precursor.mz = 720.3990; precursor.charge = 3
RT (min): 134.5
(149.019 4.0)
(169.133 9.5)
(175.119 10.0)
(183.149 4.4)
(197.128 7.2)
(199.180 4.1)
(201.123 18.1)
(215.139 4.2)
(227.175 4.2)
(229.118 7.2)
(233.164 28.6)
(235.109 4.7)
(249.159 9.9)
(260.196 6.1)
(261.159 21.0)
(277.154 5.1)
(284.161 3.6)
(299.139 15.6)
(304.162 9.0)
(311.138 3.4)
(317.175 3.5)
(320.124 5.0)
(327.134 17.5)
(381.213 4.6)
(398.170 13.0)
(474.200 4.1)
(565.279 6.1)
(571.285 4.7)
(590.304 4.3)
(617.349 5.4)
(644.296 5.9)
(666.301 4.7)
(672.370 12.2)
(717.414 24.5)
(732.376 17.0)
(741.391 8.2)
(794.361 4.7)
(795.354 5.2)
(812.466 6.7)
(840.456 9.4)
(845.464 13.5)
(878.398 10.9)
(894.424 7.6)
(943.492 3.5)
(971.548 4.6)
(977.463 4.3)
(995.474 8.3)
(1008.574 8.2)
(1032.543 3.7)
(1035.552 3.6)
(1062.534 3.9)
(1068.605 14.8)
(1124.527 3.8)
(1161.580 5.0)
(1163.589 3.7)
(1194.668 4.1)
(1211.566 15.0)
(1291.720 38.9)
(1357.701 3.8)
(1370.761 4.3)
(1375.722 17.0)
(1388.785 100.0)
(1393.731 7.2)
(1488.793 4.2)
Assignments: y2 = 260.196; y7 = 717.414; y9 = 1008.574; y11 = 1194.668; y12 = 1291.720; y13 = 1388.785; b2 = 261.159; y13-H2O = 1370.761; a2 = 233.164; internal PSV = 284.161; internal PPSV = 381.213; internal YYA = 398.170; internal FYY = 474.200; internal PPSVYK = 672.370
Sequences that fit:
#1 IFYYAIPPSVYKPVSSSIK | 0.90
Molecular formula: C106H159N21O27; Theoretical neutral mass: 2158.1714 Da; Precursor error: +1.7 ppm; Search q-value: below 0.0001; Source protein: Glucose-6-phosphate 1-dehydrogenase (A0A5K4F9P4); Residues: 132-150; Taxon: Schistosoma mansoni; Observed mass: 2158.175 Da; Residues whose order the peaks leave open: I1-F2, Y3-I6, S9-V10, Y11-K12, P13-S17, I18-K19
Probably mixed in: KVSC[+57.0215]PVIGGHSGITILPVISQC[+57.0215]SPHVSFPQDER [z=5] - y1 = 175.119; y2 = 304.162; y5 = 644.296; y7 = 878.398; y8 = 977.463; b14 = 1393.731

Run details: The sample was obtained from Schistosoma mansoni. Recorded for this sample: material: male posterior third (back end); time: adult, 45 days after mouse infection; sex: male. Digestion enzyme: trypsin.